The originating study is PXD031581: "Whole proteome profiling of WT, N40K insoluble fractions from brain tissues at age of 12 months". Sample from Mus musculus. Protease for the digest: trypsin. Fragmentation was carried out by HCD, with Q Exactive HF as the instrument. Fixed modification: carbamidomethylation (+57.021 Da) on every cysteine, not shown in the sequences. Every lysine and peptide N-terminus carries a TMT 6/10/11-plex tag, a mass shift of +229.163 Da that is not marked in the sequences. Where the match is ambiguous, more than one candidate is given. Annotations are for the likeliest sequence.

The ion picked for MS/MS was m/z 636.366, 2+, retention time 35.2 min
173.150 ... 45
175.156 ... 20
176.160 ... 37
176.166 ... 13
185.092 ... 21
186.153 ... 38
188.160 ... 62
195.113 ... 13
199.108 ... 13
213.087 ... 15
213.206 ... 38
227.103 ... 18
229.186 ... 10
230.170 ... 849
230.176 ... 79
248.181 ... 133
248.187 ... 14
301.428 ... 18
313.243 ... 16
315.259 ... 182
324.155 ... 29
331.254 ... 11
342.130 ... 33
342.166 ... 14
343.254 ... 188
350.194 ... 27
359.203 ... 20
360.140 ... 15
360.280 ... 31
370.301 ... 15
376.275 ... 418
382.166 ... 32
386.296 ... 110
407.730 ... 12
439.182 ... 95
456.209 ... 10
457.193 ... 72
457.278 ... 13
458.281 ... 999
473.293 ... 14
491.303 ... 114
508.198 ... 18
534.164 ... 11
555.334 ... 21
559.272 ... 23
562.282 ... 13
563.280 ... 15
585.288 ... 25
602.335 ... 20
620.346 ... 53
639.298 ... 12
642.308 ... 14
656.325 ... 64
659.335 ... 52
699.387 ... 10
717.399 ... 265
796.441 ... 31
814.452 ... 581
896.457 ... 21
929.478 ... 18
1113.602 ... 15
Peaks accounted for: 185.092 is int. DP-CO | 195.113 is int. PP | 199.108 is int. PE-CO | 213.087 is int. DP | 227.103 is int. PE | 230.170 is tag ion | 315.259 is a1 | 324.155 is int. PPE | 342.130 is int. PED | 343.254 is b1 | 350.194 is y4-H2O++ | 359.203 is y4++ | 376.275 is y1 | 407.730 is y5++ | 439.182 is int. DPPE | 458.281 is b2 | 473.293 is y2-H2O | 491.303 is y2 | 555.334 is b3 | 602.335 is y3-H2O | 620.346 is y3 | 699.387 is y4-H2O | 717.399 is y4 | 796.441 is y5-H2O | 814.452 is y5 | 896.457 is b6 | 929.478 is y6
Top hit: LDPPEDK (prob. 99%)
Modified residues: only the fixed ones
Chemical formula: C51[13C]8H96N10[15N]2O18
Backbone bonds with an ion: 6 of 6
Protein match: Pre-mRNA-splicing factor RBM22 (Rbm22, Q8BHS3)
Protein positions: 223-229
Protein's organism: Mus musculus
Precursor neutral mass: 1270.717 Da